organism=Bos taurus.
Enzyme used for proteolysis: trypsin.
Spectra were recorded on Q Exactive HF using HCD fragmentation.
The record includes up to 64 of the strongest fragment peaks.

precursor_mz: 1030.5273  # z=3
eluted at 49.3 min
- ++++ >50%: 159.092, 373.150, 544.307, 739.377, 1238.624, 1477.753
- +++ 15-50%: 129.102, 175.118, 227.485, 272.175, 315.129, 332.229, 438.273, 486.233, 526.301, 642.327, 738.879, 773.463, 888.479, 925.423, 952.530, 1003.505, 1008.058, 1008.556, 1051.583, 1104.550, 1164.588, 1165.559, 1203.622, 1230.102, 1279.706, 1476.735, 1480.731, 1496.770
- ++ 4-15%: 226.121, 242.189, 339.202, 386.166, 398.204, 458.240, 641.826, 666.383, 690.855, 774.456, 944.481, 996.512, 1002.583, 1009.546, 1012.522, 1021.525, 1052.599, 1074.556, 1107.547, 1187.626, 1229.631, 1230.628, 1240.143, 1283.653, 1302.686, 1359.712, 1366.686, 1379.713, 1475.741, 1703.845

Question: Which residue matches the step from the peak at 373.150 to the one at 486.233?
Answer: For a gap of 113.083, the match is leucine or isoleucine (L/I), with residue mass 113.084.

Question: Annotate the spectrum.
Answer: 373.150 -> b3; 544.307 -> y5; 159.092 -> imm W; 1238.624 -> y23^2; 1104.550 -> y10; 1203.622 -> y11; 332.229 -> y3; 129.102 -> y1-H2O; 1480.731 -> y13; 773.463 -> y7; 486.233 -> b4; 1051.583 -> b10; 1230.102 -> y23-NH3^2; 952.530 -> b9; 1496.770 -> b14; 888.479 -> y8; 526.301 -> b10^2; 1003.505 -> y9; 1279.706 -> b12; 438.273 -> PGAIV internal; 242.189 -> IK internal; 1366.686 -> y12; 398.204 -> KPN[Deamidated]G internal; 1229.631 -> y23-H2O^2; 1302.686 -> y24^2; 339.202 -> PGAI internal; 458.240 -> a4

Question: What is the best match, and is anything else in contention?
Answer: GEWIKPGAIVIDC[Carbamidomethyl]GINYVTDDTKPN[Deamidated]GKK
Confidence: 98%

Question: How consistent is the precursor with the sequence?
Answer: Calculated m/z: 1030.5253; error: +2.0 ppm.

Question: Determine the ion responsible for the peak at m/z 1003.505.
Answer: The m/z 1003.505 peak is y9, meaning the last 9 residues (DDTKPNGKK), charge 1+.

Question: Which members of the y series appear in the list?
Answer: y3, y5, y7, y8, y9, y10, y11, y12, y13, y23 and y24.

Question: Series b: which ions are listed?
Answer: b3, b4, b9, b10, b12 and b14.